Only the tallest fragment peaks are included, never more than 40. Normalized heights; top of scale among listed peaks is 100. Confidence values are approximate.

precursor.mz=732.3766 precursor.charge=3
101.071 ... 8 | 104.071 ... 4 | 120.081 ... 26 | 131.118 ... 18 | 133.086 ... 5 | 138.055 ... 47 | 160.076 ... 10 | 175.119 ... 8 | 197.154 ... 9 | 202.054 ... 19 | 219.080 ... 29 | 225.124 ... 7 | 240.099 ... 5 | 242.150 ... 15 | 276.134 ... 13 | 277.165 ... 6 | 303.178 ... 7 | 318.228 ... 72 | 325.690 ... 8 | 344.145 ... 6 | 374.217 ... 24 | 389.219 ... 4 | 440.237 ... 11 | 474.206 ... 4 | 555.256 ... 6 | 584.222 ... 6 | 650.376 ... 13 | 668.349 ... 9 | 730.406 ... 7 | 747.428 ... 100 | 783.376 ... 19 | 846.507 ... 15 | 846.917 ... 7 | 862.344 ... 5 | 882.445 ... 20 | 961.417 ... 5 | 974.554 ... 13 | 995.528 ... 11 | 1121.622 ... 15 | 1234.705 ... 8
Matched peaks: 175.119 is y1 | 303.178 is y2 | 277.165 is y4++ | 650.376 is y5 | 325.690 is y5++ | 747.428 is y6 | 374.217 is y6++ | 974.554 is y8 | 1121.622 is y9 | 1234.705 is y10 | 219.080 is b2 | 862.344 is b7 | 961.417 is b8 | 730.406 is y6-NH3 | 242.150 is IQ internal | 276.134 is FQ internal | 389.219 is LFQ internal | 101.071 is Imm-Q | 120.081 is Imm-F
Proposed peptide: AM(+15.99)IDNWDVLFQVPPHIQR [confident, 99%]
Calculated monoisotopic mass: 2194.0993 Da | Error: +3.9 ppm | Protein match: Rho GTPase-activating protein 36 (ARHGAP36, Q6ZRI8) | Protein positions: 417-434 | Stretches of unproven order: A1-M2, I3-D7, Q11-V12, H15-I16

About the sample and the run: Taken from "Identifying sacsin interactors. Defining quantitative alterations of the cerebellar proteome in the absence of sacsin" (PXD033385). The study's record names Homo sapiens and Mus musculus. Experimental condition: strain: SH-SY5Y; material: SH-SY5Y cells differentiated into neurons; genotype: wild type; treatment: anti-sacsin immunoprecipitation; extract: sacsin immunoprecipitation eluate; method: Q Exactive HF. Proteins were proteolysed with trypsin. Fragmented using HCD.